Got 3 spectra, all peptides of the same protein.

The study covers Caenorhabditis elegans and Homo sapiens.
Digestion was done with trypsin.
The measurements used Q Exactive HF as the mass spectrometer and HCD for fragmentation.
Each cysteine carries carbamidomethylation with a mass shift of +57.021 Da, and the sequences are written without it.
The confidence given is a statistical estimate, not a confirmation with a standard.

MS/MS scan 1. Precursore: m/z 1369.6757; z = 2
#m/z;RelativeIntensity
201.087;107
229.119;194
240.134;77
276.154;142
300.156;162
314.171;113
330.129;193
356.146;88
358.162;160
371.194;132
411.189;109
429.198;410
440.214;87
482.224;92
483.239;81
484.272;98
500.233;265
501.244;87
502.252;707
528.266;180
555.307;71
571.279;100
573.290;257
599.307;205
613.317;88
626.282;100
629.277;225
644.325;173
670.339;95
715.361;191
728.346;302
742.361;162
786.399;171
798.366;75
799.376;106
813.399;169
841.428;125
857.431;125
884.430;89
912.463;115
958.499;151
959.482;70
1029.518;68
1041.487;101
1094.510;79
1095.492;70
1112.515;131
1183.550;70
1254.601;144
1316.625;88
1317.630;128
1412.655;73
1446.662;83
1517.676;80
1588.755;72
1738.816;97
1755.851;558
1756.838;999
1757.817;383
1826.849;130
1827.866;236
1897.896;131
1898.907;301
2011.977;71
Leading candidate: VEEAVAEIAAPAAAEGETATAAAAAPEEK
How sure: 99%
Assigned peaks: y2 276.154; y4 502.252; y5 573.290; y6 644.325; y7 715.361; y8 786.399; y9 857.431; y10 958.499; y11 1029.518; y14 1316.625; y19 1755.851; y20 1826.849; y21 1897.896; b2 229.119; b3 358.162; b4 429.198; b5 528.266; b6 599.307; b7 728.346; b8 841.428; b9 912.463; y19-17 1738.816; b4-18 411.189; int(EA) 201.087; int(AAP) 240.134; int(EAV) 300.156; int(AEI) 314.171; int(EEA) 330.129; int(PEE) 356.146; int(EAVA) 371.194; int(PAAAE) 440.214; y14 iso1 1317.630; y20 iso1 1827.866

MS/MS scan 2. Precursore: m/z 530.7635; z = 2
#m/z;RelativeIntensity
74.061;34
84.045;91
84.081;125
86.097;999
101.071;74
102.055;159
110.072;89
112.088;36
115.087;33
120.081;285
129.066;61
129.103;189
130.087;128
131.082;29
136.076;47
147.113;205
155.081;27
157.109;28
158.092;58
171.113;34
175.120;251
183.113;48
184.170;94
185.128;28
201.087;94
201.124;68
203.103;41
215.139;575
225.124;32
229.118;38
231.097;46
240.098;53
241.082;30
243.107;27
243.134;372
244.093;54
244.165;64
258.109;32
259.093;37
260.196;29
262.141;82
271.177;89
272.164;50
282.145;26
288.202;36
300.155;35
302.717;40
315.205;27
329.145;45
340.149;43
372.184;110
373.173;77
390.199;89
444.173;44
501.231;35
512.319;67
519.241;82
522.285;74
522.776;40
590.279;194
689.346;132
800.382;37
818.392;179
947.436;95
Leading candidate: IEEVAEQDK
How sure: 99%
Assigned peaks: y1 147.113; y2 262.141; y3 390.199; y4 519.241; y5 590.279; y6 689.346; y7 818.392; y8 947.436; b2 243.134; y1-18 129.103; y1-17 130.087; y3-18 372.184; y3-17 373.173; y4-18 501.231; y7-18 800.382; b2-18 225.124; a2 215.139; int(VA) 171.113; int(AE) 201.087; int(EV-28) 201.124; int(EV) 229.118; int(EE-28) 231.097; int(EQ-18) 240.098; int(EE-18) 241.082; int(QD) 244.093; int(EQ) 258.109; int(EE) 259.093; int(EVA-18) 282.145; int(EVA) 300.155; int(AEQ) 329.145; int(AEQD) 444.173; imm E-18 84.045; imm K-17 84.081; imm L/I 86.097; imm Q 101.071; imm E 102.055

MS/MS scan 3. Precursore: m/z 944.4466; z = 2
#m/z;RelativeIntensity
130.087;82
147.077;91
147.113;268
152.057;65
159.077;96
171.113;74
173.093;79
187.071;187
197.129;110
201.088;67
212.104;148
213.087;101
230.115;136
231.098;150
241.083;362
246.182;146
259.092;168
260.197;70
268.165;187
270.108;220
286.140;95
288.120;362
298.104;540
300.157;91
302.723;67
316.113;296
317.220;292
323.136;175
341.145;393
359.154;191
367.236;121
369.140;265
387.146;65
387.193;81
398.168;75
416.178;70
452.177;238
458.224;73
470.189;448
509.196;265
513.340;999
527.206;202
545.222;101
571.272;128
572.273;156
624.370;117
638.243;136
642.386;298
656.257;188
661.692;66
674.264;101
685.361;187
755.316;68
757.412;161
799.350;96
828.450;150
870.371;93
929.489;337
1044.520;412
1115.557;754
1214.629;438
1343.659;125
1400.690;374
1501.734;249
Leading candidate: EEGATGEVADTADEPVAVK
How sure: 99%
Assigned peaks: y1 147.113; y2 246.182; y3 317.220; y5 513.340; y6 642.386; y7 757.412; y8 828.450; y9 929.489; y10 1044.520; y11 1115.557; y12 1214.629; y13 1343.659; y14 1400.690; y15 1501.734; b2 259.092; b3 316.113; b4 387.146; b6 545.222; b7 674.264; y1-17 130.087; y6-18 624.370; b2-18 241.083; b3-18 298.104; b4-18 369.140; b5-18 470.189; b6-18 527.206; b7-18 656.257; b8-18 755.316; a2 231.098; a3 288.120; a4 359.154; int(TG) 159.077; int(VA) 171.113; int(AT) 173.093; int(EG) 187.071; int(PV) 197.129; int(GAT-18) 212.104; int(GAT) 230.115; int(PVA) 268.165; int(GEV) 286.140; int(EVA) 300.157; int(PVAV) 367.236

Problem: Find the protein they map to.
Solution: Calponin homology domain-containing protein (chdp-1, P91027, Caenorhabditis elegans).

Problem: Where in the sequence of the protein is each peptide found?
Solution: IEEVAEQDK (8-16), VEEAVAEIAAPAAAEGETATAAAAAPEEK (40-68), EEGATGEVADTADEPVAVK (308-326).

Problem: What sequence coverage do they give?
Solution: Of 338 residues, they cover 57 (17%).